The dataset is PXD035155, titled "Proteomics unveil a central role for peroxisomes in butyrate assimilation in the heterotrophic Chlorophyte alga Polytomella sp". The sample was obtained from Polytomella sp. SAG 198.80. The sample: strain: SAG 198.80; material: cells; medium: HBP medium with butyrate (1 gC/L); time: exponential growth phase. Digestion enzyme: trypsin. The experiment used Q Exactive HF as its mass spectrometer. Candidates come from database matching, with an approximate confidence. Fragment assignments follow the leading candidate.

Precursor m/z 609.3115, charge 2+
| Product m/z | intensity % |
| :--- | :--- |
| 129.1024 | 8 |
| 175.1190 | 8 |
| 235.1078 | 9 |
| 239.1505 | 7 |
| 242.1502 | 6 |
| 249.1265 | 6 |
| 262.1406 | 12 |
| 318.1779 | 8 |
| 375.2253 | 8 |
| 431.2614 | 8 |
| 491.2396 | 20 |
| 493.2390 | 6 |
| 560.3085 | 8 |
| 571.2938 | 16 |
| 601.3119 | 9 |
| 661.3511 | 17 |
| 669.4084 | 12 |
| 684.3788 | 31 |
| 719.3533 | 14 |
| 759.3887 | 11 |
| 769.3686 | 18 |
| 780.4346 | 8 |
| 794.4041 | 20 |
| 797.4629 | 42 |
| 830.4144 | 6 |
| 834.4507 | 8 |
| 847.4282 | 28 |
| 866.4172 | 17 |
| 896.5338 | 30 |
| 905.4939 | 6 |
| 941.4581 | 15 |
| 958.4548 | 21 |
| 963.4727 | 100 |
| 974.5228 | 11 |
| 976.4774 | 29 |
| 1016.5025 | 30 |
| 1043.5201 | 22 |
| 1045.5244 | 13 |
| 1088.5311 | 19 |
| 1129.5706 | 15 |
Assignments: y3 318.1779; y4 431.2614; y5 560.3085; y6 661.3511; y7 847.4282; y8 976.4774; b2 242.1502; y1-18 129.1024; y7-17 830.4144; y8-18 958.4548
Assignment: LQEWTELNGK (confident)
Mods: none | Elemental formula: C54H84N14O18 | Theoretical neutral mass: 1216.6088 Da | Error: -0.3 ppm | Matched intensity: 21% | Backbone bonds with an ion: 6 of 9 | Precursor neutral mass: 1216.608 Da | Order not fixed by the main ion series: L1-Q2, N8-K10